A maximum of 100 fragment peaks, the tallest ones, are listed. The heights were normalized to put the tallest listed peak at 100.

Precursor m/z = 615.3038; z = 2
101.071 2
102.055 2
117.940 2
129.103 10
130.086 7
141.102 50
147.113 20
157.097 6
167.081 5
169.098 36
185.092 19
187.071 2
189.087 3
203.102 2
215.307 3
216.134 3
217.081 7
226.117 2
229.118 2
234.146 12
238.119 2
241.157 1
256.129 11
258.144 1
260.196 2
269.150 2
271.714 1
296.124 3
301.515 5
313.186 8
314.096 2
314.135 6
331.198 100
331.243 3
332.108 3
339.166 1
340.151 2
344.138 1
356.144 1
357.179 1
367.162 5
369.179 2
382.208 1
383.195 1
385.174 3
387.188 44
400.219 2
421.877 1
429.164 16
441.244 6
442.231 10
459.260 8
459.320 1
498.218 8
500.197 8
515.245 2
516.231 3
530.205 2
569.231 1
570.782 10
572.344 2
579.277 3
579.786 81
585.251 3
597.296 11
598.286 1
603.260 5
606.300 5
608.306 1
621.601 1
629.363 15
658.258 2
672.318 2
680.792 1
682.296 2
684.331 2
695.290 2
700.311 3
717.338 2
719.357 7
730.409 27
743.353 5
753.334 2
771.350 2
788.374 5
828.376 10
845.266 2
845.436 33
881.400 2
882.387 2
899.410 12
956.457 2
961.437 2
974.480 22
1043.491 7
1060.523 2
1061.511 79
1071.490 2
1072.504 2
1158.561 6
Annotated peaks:
147.113	y1 +K
234.146	y2 +S
331.198	y3 +P
459.260	y4 +Q
572.344	y5 +L
629.363	y6 +G
730.409	y7 +T
845.436	y8 +D
974.480	y9 +E
1061.511	y10 +S
1158.561	y11 +P
579.786	y11++
169.098	b2 +AP
256.129	b3 +S
385.174	b4 +E
500.197	b5 +D
771.350	b8 +TGL
899.410	b9 +Q
129.103	y1-H2O
130.086	y1-NH3
216.134	y2-H2O
313.186	y3-H2O
441.244	y4-H2O
442.231	y4-NH3
1043.491	y10-H2O
570.782	y11-H2O++
238.119	b3-H2O
367.162	b4-H2O
753.334	b8-H2O
881.400	b9-H2O
882.387	b9-NH3
141.102	a2
357.179	a4
743.353	a8
606.300	precursor-H2O++
157.097	int(PS-CO)
167.081	int(PS-H2O)
185.092	int(PS)
189.087	int(SE-CO)
217.081	int(SE)
226.117	int(QP)
296.124	int(PSE-H2O)
314.096	int(SED-H2O)
314.135	int(PSE)
332.108	int(SED)
387.188	int(DTGL)
400.219	int(TGLQ)
429.164	int(PSED)
101.071	imm(Q)
102.055	imm(E)
Candidates, best first:
1. APSEDTGLQPSK - very strong
Modified residues: none
Elemental formula: C51H84N14O21
Theoretical neutral mass: 1228.5935 Da
Bonds covered: 11 of 11
Measured neutral mass: 1228.593 Da
Order taken from the database: none

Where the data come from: The protease here was trypsin. Fragmentation: HCD; instrument: Q Exactive.